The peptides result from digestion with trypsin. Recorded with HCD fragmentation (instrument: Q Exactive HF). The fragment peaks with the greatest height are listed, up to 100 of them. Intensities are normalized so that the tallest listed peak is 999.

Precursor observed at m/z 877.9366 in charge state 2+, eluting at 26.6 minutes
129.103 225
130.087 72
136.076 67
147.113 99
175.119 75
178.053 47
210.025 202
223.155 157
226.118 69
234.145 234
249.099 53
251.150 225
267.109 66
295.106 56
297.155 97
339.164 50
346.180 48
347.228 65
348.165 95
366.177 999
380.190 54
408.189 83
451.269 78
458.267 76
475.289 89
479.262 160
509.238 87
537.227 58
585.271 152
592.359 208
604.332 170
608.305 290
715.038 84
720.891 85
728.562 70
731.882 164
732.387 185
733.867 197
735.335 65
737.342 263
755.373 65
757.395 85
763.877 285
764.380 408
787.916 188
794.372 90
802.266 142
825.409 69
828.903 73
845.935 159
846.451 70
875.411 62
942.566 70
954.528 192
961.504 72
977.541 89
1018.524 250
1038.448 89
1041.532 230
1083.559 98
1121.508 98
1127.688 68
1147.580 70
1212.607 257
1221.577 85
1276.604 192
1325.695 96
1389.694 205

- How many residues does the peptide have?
  15 residues.

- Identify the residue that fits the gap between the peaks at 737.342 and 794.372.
  The peaks are 57.030 apart, matching glycine (G) with residue mass 57.021.

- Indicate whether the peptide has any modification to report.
  Yes, it bears oxidation on M9.

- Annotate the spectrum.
  147.113 y(1); 234.145 y(2); 347.228 y(3); 475.289 y(4); 604.332 y(5); 961.504 y(8); 1018.524 y(9); 1147.580 y(10); 1276.604 y(11); 1389.694 y(12); 763.877 y(13)++; 366.177 b(3); 479.262 b(4); 608.305 b(5); 737.342 b(6); 794.372 b(7); 1038.448 b(9); 129.103 y(1)-H2O; 130.087 y(1)-NH3; 458.267 y(4)-NH3; 846.451 y(7)-H2O; 954.528 y(9)-CH4SO; 1212.607 y(11)-CH4SO; 1325.695 y(12)-CH4SO; 731.882 y(13)-CH4SO++; 755.373 y(13)-NH3++; 348.165 b(3)-H2O; 451.269 a(4); 845.935 precursor-CH4SO++; 223.155 int. HL-CO; 249.099 int. EH-H2O; 251.150 int. HL; 267.109 int. EH; 380.190 int. EHL; 509.238 int. EHLE; 732.387 y(13)-CH4SO++ 13C; 764.380 y(13)++ 13C

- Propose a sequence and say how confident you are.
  {"VEHLEEGPM[+15.9949]IEQLSK": "99%"}

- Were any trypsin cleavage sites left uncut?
  There are none.

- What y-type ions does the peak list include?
  y1, y2, y3, y4, y5, y8, y9, y10, y11, y12 and y13.

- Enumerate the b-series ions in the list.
  b3, b4, b5, b6, b7 and b9.